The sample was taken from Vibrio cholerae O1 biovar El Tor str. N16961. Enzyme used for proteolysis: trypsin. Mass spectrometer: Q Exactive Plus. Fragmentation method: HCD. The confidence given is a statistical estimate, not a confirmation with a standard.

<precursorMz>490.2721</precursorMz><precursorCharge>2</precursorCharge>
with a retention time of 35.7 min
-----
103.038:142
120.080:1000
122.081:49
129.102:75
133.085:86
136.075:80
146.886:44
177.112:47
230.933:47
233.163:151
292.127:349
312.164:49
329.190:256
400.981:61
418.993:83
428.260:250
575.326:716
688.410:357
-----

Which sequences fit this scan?
* SGFIFVGPR	0.99

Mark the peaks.
120.080 → Imm-F
292.127 → b3
312.164 → y3-NH3
329.190 → y3
428.260 → y4
575.326 → y5
688.410 → y6

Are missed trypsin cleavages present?
Missed cleavages: none.